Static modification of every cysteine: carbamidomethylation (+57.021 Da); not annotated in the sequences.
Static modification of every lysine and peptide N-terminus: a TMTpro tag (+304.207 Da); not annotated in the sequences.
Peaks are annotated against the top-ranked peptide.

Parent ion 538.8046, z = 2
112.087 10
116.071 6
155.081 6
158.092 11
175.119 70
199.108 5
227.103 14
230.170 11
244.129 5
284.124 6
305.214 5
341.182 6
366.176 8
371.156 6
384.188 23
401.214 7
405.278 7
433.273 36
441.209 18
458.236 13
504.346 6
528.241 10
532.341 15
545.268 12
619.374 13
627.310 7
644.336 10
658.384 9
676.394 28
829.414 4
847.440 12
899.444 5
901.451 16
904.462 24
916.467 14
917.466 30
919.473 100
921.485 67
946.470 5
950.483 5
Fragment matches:
* 175.119 = y1 +R
* 401.214 = y3 +PE
* 458.236 = y4 +G
* 545.268 = y5 +S
* 644.336 = y6 +V
* 433.273 = b1 +Q
* 532.341 = b2 +V
* 619.374 = b3 +S
* 676.394 = b4 +G
* 158.092 = y1-NH3
* 384.188 = y3-NH3
* 441.209 = y4-NH3
* 528.241 = y5-NH3
* 627.310 = y6-NH3
* 658.384 = b4-H2O
* 405.278 = a1
* 504.346 = a2
* 155.081 = int. GP
* 199.108 = int. PE-CO
* 227.103 = int. PE
* 244.129 = int. VSG
* 284.124 = int. GPE
* 341.182 = int. VSGP
* 371.156 = int. SGPE
* 112.087 = imm. R-NH3
* 305.214 = whole tag
Assignment: QVSGPER, probability 99%
Modifications: only the fixed ones | Intensity explained: 54% | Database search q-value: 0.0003 | Protein: Alpha-crystallin B chain (CRYAB, P02511) | Position in protein: 151-157 | Taxon: Homo sapiens | Observed mass: 1075.595 Da | Residues whose order the peaks leave open: P5-E6

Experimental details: organism=Homo sapiens. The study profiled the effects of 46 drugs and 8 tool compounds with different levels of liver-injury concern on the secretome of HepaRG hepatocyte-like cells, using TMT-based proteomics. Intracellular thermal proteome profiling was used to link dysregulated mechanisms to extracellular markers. Sample details: strain: HepaRG. The enzyme used for digestion was trypsin.